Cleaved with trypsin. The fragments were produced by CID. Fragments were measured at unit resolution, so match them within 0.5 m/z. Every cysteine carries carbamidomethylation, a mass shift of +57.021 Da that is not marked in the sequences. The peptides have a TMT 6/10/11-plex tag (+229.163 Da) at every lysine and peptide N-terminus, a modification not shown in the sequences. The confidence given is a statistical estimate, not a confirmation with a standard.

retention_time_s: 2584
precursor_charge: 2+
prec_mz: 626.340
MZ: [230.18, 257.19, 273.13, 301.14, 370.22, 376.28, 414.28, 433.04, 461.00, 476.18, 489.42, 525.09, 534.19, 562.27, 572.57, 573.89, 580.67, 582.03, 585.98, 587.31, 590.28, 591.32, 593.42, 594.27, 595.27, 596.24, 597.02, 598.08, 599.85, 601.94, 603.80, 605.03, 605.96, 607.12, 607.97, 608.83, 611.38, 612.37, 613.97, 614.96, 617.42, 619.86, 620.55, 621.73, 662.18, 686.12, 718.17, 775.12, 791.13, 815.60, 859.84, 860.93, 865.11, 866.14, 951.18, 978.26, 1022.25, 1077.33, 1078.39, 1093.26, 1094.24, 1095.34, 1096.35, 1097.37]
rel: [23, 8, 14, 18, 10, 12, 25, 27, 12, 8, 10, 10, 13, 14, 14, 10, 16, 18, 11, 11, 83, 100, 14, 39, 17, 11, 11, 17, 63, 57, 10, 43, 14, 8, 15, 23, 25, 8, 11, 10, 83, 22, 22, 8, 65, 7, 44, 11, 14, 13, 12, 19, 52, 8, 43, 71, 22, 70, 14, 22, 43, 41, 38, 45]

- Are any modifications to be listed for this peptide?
  Modifications to report: none.

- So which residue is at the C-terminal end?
  Arginine [R].

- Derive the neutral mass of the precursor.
  Evaluating 2 × (m/z − 1.00728) gives 1250.665 Da.

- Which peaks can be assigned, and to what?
  534.19,y4
662.18,y5
791.13,y6
951.18,y7
476.18,y7 2+
301.14,b1
461.00,b2
718.17,b4
865.11,b5
978.26,b6
1077.33,b7
433.04,a2
617.42,parent-H2O 2+
866.14,b5 M+1
1078.39,b7 M+1

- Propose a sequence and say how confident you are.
  1. ACEQFLVR - high, 99%

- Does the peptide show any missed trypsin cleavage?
  No site was missed.